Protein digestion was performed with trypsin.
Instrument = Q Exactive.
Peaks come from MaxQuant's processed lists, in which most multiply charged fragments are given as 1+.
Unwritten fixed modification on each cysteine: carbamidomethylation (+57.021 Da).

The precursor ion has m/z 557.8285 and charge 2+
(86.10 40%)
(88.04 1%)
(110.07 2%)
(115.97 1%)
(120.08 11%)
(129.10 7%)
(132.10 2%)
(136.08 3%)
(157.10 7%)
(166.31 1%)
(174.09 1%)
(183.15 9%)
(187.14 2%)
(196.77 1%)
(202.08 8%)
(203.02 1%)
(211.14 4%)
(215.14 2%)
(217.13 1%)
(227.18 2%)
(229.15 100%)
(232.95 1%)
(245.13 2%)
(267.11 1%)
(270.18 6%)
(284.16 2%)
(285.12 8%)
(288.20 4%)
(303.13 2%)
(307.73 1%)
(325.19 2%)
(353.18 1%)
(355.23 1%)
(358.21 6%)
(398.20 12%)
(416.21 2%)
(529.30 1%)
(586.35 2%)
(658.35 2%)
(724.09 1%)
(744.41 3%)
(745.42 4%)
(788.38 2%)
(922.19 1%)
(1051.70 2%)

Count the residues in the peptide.
10 residues in total.

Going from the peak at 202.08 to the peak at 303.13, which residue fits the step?
The match is threonine (T): gap 101.05, residue mass 101.05.

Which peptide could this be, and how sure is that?
NSTIIFPLPI
Match confidence: secure, 99%

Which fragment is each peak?
immonium L/I: 86.10
immonium F: 120.08
y1+: 132.10
a2+: 174.09
int TI-CO: 187.14
b2+: 202.08
y2-H2O+: 211.14
int TI: 215.14
int FP-CO: 217.13
int II: 227.18
y2+: 229.15
int FP: 245.13
b3-H2O+: 285.12
b3+: 303.13
int IFP: 358.21
b4-H2O+: 398.20
b4+: 416.21
b5+: 529.30
y5+: 586.35
b6-H2O+: 658.35